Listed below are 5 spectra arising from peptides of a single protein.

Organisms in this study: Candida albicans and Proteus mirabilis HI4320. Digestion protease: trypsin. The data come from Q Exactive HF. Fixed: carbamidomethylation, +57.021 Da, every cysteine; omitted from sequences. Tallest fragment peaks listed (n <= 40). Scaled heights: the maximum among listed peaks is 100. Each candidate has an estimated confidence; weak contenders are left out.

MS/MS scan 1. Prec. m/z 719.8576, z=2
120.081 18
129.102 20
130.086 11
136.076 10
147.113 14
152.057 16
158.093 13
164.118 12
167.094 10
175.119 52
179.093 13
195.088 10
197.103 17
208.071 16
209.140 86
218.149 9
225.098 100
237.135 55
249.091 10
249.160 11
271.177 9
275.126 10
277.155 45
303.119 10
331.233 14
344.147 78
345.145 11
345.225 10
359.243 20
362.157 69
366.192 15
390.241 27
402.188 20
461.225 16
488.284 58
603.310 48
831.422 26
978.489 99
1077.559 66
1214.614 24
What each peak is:
ion	m/z
imm(F)	120.081
y1-NH3	158.093
y1	175.119
a2	197.103
internal-HV-CO	209.140
b2	225.098
internal-HV	237.135
y2-NH3	271.177
internal-HH	275.126
b3-H2O	344.147
y3	359.243
b3	362.157
b4	461.225
y4	488.284
y5	603.310
y7	831.422
y8	978.489
y9	1077.559
y10	1214.614
Sequence: SHHVFIDDEALR
Confidence: 99%
Not ruled out: none

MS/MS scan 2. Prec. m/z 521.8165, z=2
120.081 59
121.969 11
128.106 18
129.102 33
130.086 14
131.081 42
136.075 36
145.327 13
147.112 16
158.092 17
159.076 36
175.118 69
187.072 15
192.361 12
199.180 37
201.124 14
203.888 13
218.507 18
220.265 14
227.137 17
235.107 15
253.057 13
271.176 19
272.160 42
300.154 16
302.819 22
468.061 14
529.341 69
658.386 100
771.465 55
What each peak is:
ion	m/z
a2	131.081
y1-NH3	158.092
b2	159.076
y1	175.118
internal-EG	187.072
y2-NH3	271.176
b3	272.160
internal-IEG	300.154
y5	529.341
y6	658.386
y7	771.465
Sequence: SALIEGLALR
Confidence: 99%
Not ruled out: none

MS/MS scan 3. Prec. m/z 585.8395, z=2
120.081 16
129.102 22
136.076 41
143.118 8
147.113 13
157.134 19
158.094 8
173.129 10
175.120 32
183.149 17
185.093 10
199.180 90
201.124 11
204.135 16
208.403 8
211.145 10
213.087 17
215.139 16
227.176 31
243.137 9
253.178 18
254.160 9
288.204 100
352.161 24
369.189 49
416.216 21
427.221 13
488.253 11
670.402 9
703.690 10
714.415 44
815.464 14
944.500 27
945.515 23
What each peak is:
ion	m/z
y1-NH3	158.094
y1	175.120
internal-PL-CO	183.149
a2	199.180
internal-PL	211.145
internal-LT	215.139
b2	227.176
internal-IE	243.137
y2	288.204
internal-PLTD	427.221
y6	714.415
y7	815.464
y8	944.500
Sequence: LIETPLTDIR
Confidence: 99%
Not ruled out: none

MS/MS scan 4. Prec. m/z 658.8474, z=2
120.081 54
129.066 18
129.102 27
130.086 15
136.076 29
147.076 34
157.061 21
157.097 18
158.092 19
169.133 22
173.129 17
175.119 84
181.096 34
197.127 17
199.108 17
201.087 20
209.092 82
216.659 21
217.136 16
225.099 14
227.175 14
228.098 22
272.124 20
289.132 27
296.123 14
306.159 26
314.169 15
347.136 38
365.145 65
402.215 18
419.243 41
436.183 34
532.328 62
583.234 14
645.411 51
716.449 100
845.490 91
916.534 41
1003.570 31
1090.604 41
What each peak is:
ion	m/z
y1-NH3	158.092
y1	175.119
a2	199.108
internal-AE	201.087
b2-H2O	209.092
internal-II	227.175
internal-PSS	272.124
y2-NH3	289.132
b3-H2O	296.123
y2	306.159
internal-EAI	314.169
y3-NH3	402.215
y3	419.243
y4	532.328
b6-H2O	583.234
y5	645.411
y6	716.449
y7	845.490
y8	916.534
y9	1003.570
y10	1090.604
Sequence: EPSSAEAIIIMR
Confidence: 99%
Not ruled out: none

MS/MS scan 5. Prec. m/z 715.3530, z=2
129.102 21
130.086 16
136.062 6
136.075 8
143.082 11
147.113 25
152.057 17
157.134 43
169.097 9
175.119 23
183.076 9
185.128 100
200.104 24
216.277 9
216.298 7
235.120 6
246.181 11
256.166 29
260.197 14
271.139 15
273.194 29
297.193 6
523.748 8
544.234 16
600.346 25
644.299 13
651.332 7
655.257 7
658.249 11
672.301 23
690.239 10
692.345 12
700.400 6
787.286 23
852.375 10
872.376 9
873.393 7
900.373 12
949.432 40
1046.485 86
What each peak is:
ion	m/z
y1-H2O	129.102
y1-NH3	130.086
internal-AA	143.082
y1	147.113
a2	157.134
b2	185.128
internal-AQ	200.104
b3	256.166
y2	260.197
internal-AAQ	271.139
y9^2	523.748
internal-PPCSSE	658.249
internal-PCSSEE	690.239
y6	692.345
y7	852.375
y8	949.432
y9	1046.485
Sequence: IAAQPPCSSEELK
Confidence: 99%
Not ruled out: none

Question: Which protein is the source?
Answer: Probable ATPase (PMI0740, B4ET52, Proteus mirabilis).

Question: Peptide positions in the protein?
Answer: LIETPLTDIR (45-54), SALIEGLALR (230-239), EPSSAEAIIIMR (357-368), SHHVFIDDEALR (377-388), IAAQPPCSSEELK (540-552).

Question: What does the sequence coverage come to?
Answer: Together they cover 57 out of 903 residues (6%).